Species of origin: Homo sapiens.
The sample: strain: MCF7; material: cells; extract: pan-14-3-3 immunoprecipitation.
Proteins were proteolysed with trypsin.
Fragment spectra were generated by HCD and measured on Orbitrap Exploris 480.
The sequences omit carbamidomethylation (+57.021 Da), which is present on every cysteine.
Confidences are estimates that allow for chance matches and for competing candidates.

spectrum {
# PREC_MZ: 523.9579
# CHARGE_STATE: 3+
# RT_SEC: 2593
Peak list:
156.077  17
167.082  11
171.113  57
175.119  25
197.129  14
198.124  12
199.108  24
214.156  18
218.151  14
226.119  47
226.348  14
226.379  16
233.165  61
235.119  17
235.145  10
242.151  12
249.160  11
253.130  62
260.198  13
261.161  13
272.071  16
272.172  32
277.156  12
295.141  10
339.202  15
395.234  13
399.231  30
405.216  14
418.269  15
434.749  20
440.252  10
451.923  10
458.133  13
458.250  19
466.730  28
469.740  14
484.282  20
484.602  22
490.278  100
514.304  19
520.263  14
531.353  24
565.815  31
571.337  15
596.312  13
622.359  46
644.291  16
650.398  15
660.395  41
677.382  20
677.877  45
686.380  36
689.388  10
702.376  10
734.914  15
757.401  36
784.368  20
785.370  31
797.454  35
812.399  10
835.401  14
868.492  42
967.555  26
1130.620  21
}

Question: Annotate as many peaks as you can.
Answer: [(260.198, "y2"), (418.269, "y4"), (531.353, "y5"), (660.395, "y6"), (797.454, "y7"), (399.231, "y7++"), (868.492, "y8"), (434.749, "y8++"), (967.555, "y9"), (484.282, "y9++"), (1130.620, "y10"), (565.815, "y10++"), (622.359, "y11++"), (734.914, "y13++"), (490.278, "y13+++"), (199.108, "b2"), (440.252, "b4"), (520.263, "b9++"), (677.382, "y12-H2O++"), (677.877, "y12-NH3++"), (596.312, "b11-H2O++"), (171.113, "a2"), (198.124, "internal PQ-CO"), (214.156, "internal QL-CO"), (226.119, "internal PQ"), (242.151, "internal QL"), (249.160, "internal LY-CO"), (277.156, "internal LY"), (339.202, "internal PQL"), (405.216, "internal QLY")]

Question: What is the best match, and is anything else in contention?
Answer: TPQLYVAHEIGTIK
Confidence: 0.99